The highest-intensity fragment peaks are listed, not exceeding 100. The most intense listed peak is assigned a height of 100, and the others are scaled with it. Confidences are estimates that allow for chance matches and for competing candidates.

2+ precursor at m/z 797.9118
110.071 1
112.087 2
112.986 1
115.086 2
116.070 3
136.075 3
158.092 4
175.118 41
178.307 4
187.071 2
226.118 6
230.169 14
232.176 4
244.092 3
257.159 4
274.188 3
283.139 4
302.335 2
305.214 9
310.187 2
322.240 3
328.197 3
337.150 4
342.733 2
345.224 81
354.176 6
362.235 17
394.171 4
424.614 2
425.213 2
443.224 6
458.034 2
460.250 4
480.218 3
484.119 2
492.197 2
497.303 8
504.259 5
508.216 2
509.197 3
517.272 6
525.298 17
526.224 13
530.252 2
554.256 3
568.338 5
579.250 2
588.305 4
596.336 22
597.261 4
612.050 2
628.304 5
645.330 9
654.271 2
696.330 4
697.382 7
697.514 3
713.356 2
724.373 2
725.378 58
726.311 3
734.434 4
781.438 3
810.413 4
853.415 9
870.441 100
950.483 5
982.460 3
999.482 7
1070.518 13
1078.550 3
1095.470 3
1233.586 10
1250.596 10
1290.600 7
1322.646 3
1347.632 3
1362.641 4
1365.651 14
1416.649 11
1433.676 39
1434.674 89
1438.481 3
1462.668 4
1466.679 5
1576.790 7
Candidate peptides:
1. (tmtpro)-GYAEPQGAGDAVR, 99%
PTMs: a TMTpro tag on the N-terminus
Formula: C62[13C]7H108N18[15N]2O23
Precursor mass error: +1.2 ppm
Cleavages seen: 11 of 12
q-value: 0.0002
Neutral mass: 1593.809 Da
What each peak is: 112.087 -> imm(R-NH3), 136.075 -> imm(Y), 158.092 -> y1-NH3, 175.118 -> y1, 187.071 -> internal-DA, 226.118 -> internal-PQ, 244.092 -> internal-AGD, 257.159 -> y2-NH3, 274.188 -> y2, 283.139 -> internal-PQG, 305.214 -> intact tag, 328.197 -> y3-NH3, 345.224 -> y3, 354.176 -> internal-PQGA, 362.235 -> b1, 443.224 -> y4-NH3, 460.250 -> y4, 497.303 -> a2, 517.272 -> y5, 525.298 -> b2, 526.224 -> internal-PQGAGD, 568.338 -> a3, 588.305 -> y6, 596.336 -> b3, 628.304 -> y7-NH3, 645.330 -> y7, 697.382 -> a4, 725.378 -> b4, 853.415 -> y9-NH3, 870.441 -> y9, 950.483 -> b6, 982.460 -> y10-NH3, 999.482 -> y10, 1070.518 -> y11, 1078.550 -> b8, 1233.586 -> y12, 1250.596 -> b10

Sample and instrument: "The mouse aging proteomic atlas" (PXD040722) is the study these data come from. Sample origin: Mus musculus. The sample: strain: C57BL/6J; genotype: wild type; mixed in run: ages 6, 15, 24 and 30 months. Digestion protease: trypsin. Analysis was carried out on Orbitrap Fusion Lumos.